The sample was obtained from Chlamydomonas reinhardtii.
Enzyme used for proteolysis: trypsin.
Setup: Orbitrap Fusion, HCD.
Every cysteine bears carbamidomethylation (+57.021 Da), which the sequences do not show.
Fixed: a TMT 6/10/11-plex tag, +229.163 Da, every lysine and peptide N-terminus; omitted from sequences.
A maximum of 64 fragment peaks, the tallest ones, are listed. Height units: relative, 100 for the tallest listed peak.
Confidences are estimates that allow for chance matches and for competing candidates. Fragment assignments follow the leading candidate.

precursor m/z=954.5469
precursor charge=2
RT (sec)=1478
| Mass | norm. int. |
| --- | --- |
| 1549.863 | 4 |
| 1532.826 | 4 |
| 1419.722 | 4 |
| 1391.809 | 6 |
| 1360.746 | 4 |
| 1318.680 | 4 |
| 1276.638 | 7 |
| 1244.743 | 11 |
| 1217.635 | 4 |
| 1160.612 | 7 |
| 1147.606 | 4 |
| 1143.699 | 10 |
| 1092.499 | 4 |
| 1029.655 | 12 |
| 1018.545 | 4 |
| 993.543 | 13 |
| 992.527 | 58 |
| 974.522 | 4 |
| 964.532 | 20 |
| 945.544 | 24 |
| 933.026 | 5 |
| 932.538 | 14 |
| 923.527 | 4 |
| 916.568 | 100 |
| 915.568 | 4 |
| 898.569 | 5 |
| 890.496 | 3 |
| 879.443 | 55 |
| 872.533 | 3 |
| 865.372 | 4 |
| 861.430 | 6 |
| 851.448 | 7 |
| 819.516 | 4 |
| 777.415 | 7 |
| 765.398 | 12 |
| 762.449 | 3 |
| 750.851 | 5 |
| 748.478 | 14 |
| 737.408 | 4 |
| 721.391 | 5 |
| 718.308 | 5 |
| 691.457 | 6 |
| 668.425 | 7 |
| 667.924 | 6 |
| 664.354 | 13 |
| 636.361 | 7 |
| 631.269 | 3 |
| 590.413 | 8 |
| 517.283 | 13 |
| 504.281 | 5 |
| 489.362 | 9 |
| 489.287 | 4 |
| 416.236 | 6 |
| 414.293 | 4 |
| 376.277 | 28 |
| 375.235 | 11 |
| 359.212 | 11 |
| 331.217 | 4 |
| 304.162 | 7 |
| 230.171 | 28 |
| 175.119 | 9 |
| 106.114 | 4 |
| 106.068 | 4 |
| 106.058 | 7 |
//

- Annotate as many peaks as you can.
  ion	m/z
y7	916.568
b7	992.527
b6	879.443
y1	376.277
intact tag	230.171
precursor-H2O^2+	945.544
a7	964.532
y5	748.478
b4	664.354
b3	517.283
b5	765.398
y8	1029.655
y10	1244.743
b1	359.212
y9	1143.699
y2	489.362
y3	590.413
b9	1160.612
a6	851.448
a4	636.361
b6-H2O	861.430
y4	691.457
b2	416.236
y11	1391.809
y7-H2O	898.569
y6	819.516
a1	331.217
b11	1318.680
b10	1217.635
y13	1549.863
b7-H2O	974.522
a3	489.287
b13	1532.826
b12	1419.722
a5	737.408

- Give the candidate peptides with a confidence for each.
  EGTFTNLPAGTTIK
ID confidence: 0.99

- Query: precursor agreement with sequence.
  The calculated value is m/z 954.5458, and the resulting error is +1.2 ppm.

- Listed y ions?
  y1, y2, y3, y4, y5, y6, y7, y8, y9, y10, y11 and y13.